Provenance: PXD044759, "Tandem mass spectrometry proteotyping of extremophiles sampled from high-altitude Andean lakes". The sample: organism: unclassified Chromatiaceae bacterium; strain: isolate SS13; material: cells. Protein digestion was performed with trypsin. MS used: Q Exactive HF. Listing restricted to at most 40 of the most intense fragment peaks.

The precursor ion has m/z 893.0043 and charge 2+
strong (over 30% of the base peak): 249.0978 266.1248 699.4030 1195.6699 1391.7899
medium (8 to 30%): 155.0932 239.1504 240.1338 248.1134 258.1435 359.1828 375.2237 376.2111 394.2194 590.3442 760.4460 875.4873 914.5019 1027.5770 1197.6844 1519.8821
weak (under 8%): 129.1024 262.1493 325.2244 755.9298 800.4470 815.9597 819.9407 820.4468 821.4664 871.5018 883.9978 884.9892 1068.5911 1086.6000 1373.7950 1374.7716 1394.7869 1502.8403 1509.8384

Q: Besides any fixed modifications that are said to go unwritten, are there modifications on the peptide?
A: No reportable modification.

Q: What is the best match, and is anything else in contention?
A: HQKPVPALNTPGGIVEK, probability 99%

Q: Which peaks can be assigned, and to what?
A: 129.1024 y1-H2O | 248.1134 b2-H2O | 249.0978 b2-NH3 | 258.1435 y2-H2O | 266.1248 b2 | 325.2244 KPV internal | 375.2237 y3 | 376.2111 b3-H2O | 394.2194 b3 | 590.3442 b5 | 699.4030 y7 | 760.4460 y15 2+ | 800.4470 y8 | 815.9597 y16-NH3 2+ | 819.9407 b16 2+ | 820.4468 b16 2+ isotope | 883.9978 p-H2O 2+ | 914.5019 y9 | 1027.5770 y10 | 1068.5911 b10-H2O | 1086.6000 b10 | 1195.6699 y12 | 1374.7716 y14-NH3 | 1391.7899 y14 | 1502.8403 y15-NH3 | 1509.8384 b15 | 1519.8821 y15

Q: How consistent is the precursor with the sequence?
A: Calculated m/z: 893.0045; error: -0.2 ppm.